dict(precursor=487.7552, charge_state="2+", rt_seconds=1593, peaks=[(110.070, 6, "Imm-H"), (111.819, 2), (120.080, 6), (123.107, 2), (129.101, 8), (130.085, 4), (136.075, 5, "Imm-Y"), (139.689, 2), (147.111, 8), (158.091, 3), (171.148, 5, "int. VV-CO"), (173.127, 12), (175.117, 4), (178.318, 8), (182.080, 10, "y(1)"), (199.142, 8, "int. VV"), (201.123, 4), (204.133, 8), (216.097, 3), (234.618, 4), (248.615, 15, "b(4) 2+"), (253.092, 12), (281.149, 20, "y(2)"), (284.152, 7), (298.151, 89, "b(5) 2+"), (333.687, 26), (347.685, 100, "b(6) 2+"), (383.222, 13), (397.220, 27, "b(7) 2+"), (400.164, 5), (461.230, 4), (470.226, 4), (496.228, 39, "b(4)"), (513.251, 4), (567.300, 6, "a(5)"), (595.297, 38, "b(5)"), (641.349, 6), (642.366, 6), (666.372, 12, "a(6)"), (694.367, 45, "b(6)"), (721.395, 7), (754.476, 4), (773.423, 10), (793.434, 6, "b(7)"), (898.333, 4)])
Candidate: RDSHVVVY (probable, 90%)
Elemental formula: C43H67N13O13
Calculated monoisotopic mass: 973.4981 Da
Error: -2.3 ppm
Explained intensity: 69%
Observed mass: 973.496 Da
Termini: one end was not made by the enzyme
Stretches of unproven order: R1-H4

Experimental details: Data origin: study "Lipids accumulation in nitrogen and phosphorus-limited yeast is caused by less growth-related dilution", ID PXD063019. Species in the dataset: Yarrowia lipolytica and Rhodotorula toruloides. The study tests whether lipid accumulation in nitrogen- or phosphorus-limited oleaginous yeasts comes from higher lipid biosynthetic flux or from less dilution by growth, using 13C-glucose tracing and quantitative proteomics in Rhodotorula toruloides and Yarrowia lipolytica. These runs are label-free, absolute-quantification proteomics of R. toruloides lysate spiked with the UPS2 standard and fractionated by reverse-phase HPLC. Sample details: strain: IFO0880; material: cells; method: label-free data-dependent acquisition, Orbitrap Fusion Lumos. Digestion: trypsin. Spectra were acquired by HCD fragmentation.